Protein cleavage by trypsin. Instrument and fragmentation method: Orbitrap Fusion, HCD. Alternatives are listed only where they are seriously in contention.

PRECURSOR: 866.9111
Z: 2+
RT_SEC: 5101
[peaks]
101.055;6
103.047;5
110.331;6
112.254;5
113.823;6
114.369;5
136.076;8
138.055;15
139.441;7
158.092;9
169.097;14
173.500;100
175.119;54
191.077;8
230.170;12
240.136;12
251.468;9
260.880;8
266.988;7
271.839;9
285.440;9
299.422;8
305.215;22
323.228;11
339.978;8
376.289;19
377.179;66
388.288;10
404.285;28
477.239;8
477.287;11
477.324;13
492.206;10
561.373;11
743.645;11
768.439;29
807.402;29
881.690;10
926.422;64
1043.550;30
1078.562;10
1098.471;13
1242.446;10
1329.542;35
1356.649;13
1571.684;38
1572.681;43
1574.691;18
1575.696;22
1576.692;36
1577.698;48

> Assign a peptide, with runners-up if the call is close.
[TMTpro]-VAC[Carbamidomethyl]GDLSAYDSDR
Match confidence: almost certain, 99%

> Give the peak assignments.
- 175.119: y1
- 377.179: y3
- 492.206: y4
- 926.422: y8
- 1098.471: y10
- 1329.542: y12
- 404.285: b1
- 807.402: b5
- 1078.562: b8
- 1356.649: b10
- 158.092: y1-NH3
- 376.289: a1
- 136.076: immonium Y
- 305.215: tag ion

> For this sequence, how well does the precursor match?
+1.0 ppm, based on a calculated m/z of 866.9102.

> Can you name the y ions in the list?
y1, y3, y4, y8, y10 and y12.

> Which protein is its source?
tRNA (cytidine(32)/guanosine(34)-2'-O)-methyltransferase (Ftsj1, Q8CBC7), residues 236 to 248.